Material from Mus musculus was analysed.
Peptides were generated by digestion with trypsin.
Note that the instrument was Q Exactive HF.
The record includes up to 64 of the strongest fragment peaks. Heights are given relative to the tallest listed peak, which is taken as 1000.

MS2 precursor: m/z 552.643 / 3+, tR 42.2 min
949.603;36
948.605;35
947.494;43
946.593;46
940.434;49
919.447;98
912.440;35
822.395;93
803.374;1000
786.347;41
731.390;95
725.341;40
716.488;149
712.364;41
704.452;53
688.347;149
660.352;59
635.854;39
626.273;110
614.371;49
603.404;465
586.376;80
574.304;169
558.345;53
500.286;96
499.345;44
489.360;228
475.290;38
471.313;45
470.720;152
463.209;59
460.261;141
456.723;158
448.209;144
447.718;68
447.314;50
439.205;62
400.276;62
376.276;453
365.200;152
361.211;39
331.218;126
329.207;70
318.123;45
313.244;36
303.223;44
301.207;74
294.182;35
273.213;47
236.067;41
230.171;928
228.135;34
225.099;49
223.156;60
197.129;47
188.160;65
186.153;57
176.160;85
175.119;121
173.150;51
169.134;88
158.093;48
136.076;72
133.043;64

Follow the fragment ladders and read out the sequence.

At charge 3+, a precursor m/z of 552.643 gives a neutral mass of 1654.907 Da.

y fragments, read from the C-terminus, starting with one water and one proton (19.018):
y1 376.276: +357.258 = K(+229.16)
y2 489.360: +113.084 = L/I
y3 603.404: +114.044 = N
y4 716.488: +113.084 = L/I
Last y ion to whole peptide (MH+): 939.43 = a gap, not read here

Reading from the N-terminal end, the b series starts at a proton (1.007):
b1 331.218: +330.211 = T with the terminal +229.16
b2 460.261: +129.043 = E
b3 574.304: +114.043 = N
b4 688.347: +114.043 = N
b5 803.374: +115.027 = D
b6 940.434: +137.060 = H

The spectrum matches (tmt)-TENNDHINLK(tmt), whose calculated mass is 1654.904 Da. The masses do not tell L from I, so that choice is not read from the ladders.

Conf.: 0.99
What each peak is: 376.276 -> y1; 489.360 -> y2; 603.404 -> y3; 716.488 -> y4; 331.218 -> b1; 460.261 -> b2; 574.304 -> b3; 688.347 -> b4; 803.374 -> b5; 940.434 -> b6; 470.720 -> b6^2; 586.376 -> y3-17; 786.347 -> b5-17; 303.223 -> a1; 660.352 -> a4; 912.440 -> a6; 228.135 -> internal-IN; 230.171 -> whole tag